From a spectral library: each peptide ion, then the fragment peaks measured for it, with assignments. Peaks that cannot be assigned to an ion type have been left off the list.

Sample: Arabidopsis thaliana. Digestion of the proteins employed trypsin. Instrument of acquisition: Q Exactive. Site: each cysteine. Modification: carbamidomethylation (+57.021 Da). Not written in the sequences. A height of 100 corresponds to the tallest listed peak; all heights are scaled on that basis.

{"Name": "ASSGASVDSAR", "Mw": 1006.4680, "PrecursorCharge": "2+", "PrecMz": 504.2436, "mz": [936.4380, 849.4120, 762.3780, 705.3530, 687.3470, 634.3190, 547.2860, 448.2180, 416.2030, 356.1560, 333.1880, 303.1310, 285.1200, 228.1000, 216.0990, 198.0880, 175.1200, 159.0770, 158.0920, 145.0620, 141.0670, 131.0820], "intensity": [5, 43, 53, 26, 4, 100, 33, 46, 6, 4, 42, 7, 18, 13, 14, 24, 11, 22, 4, 13, 5, 20], "ion": ["y10", "y9", "y8", "y7", "y7-H2O", "y6", "y5", "y4", "y9-H2O++", "b5-H2O", "y3", "b4", "b4-H2O", "b3-H2O", "SGA internal", "SGA-H2O internal", "y1", "b2", "y1-NH3", "SG internal", "b2-H2O", "a2"]}
Estimated confidence: almost certain, 99%

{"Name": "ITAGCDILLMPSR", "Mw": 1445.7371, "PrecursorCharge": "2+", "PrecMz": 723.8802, "mz": [1333.6770, 1232.6190, 1161.5820, 1104.5551, 944.5310, 829.5020, 731.3400, 716.4180, 713.3310, 618.2540, 603.3310, 600.2500, 490.2480, 404.1250, 359.2060, 333.0880, 276.0660, 268.1670, 262.1540, 230.1160, 215.1400, 197.1300, 187.1450, 175.1200, 173.0940, 155.0830, 145.0980, 133.0440], "intensity": [20, 86, 70, 28, 51, 51, 10, 93, 12, 12, 74, 11, 80, 19, 100, 12, 8, 22, 4, 8, 36, 63, 49, 28, 12, 6, 12, 12], "ion": ["y12", "y11", "y10", "y9", "y8", "y7", "b7", "y6", "b7-H2O", "b6", "y5", "b6-H2O", "y4", "AGCD internal", "y3", "GCD internal", "CD internal", "b3-H2O", "y2", "TAG internal", "b2", "b2-H2O", "a2", "y1", "TA internal", "TA-H2O internal", "TA-CO internal", "immonium C(cam)"]}
Estimated confidence: almost certain, 99%